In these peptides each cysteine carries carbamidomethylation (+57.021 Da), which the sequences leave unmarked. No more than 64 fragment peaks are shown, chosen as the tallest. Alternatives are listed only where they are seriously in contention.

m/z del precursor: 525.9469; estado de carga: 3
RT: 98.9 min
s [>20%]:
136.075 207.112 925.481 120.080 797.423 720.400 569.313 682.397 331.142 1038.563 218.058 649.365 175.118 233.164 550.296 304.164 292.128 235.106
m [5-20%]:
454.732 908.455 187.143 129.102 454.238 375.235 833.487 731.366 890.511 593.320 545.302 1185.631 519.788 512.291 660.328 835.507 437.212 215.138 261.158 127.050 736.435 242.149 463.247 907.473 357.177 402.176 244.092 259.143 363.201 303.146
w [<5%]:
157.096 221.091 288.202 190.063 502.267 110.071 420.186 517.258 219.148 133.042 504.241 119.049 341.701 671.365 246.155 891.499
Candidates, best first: {"AYGVFLQDLGHSLR": "near certain, 99%"}
PTMs: none; Theoretical neutral mass: 1574.8205 Da; Share of listed intensity explained: 70%; Residues whose order the peaks leave open: none
Peaks accounted for: 110.07 is imm. H, 120.08 is imm. F, 129.10 is int(GV-28), 136.08 is imm. Y, 157.10 is int(GV), 175.12 is y1, 207.11 is a2, 221.09 is int(YG), 233.16 is int(FL-28), 235.11 is b2, 242.15 is int(LQ), 244.09 is int(QD), 261.16 is int(FL), 288.20 is y2, 292.13 is b3, 304.16 is int(GVF), 341.70 is y6^2, 357.18 is int(LQD), 375.24 is y3, 454.24 is y8-18^2, 454.73 is y8-17^2, 463.25 is y8^2, 502.27 is y13^3, 504.24 is int(FLQD), 512.29 is y4, 519.79 is y9^2, 569.31 is y5, 593.32 is y10^2, 671.37 is y12^2, 682.40 is y6, 797.42 is y7, 907.47 is y8-18, 908.46 is y8-17, 925.48 is y8, 1038.56 is y9, 1185.63 is y10

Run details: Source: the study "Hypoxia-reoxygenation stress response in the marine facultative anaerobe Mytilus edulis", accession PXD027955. Taxon: Mytilus edulis. Experimental condition: material: digestive gland mitochondria; extract: phosphoprotein enrichment; treatment: hypoxia-reoxygenation (10 min anoxia, 15 min reoxygenation). Digestion enzyme: trypsin. Source instrument: Q Exactive.